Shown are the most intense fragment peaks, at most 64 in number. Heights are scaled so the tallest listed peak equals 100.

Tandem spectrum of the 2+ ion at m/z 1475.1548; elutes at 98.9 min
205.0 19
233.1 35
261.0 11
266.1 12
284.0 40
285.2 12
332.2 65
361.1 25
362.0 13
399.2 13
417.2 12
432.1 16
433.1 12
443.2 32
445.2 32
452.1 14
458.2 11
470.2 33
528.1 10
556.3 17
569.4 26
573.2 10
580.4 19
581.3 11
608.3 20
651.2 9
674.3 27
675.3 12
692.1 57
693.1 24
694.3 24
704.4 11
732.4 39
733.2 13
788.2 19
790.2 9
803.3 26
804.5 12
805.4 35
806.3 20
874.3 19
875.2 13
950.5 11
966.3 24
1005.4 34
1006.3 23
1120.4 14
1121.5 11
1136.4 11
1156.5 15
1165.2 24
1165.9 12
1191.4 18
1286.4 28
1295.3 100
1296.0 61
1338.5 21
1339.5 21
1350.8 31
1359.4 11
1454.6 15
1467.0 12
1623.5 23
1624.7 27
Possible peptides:
1. TMQPYAIYNEDGLDFADMAAYVADHK (confidence 99%)
PTMs: none
Calculated monoisotopic mass: 2948.2997 Da
Precursor mass error: -1.6 ppm
Cleavages seen: 18 of 25
Taxon: Filifactor alocis
Interpreted peaks: 1295.3: y23++ | 692.1: b6+ | 284.0: y2+ | 732.4: y6+ | 233.1: b2+ | 805.4: b7+ | 1005.4: y9+ | 470.2: y4+ | 674.3: b6-H2O+ | 569.4: y5+ | 803.3: y7+ | 361.1: b3+ | 1165.2: y21++ | 693.1: b6+ isotope | 1006.3: y9+ isotope | 1623.5: y15+ | 1338.5: y12+ | 1339.5: y12+ isotope | 806.3: b7+ isotope | 205.0: a2+ | 874.3: y8+ | 788.2: b7-NH3+ | 1191.4: y11+ | 452.1: y4-H2O+ | 1120.4: y10+ | 399.2: y3+ | 733.2: y6+ isotope | 875.2: y8+ isotope | 804.5: y7+ isotope | 266.1: y2-H2O+ | 458.2: b4+ | 1359.4: y24++ | 950.5: b8-H2O+ | 1121.5: y10+ isotope

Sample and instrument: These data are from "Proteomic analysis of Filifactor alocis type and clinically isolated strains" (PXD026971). Sample: Filifactor alocis. Sample conditions: material: cells; medium: fastidious anaerobe agar; time: 3 days; extract: tryptic digest (PreOmics iST). Proteins were cut into peptides with trypsin. Fragment spectra were generated by HCD and measured on Orbitrap Fusion. Expect fragment mass errors of up to 0.5 m/z.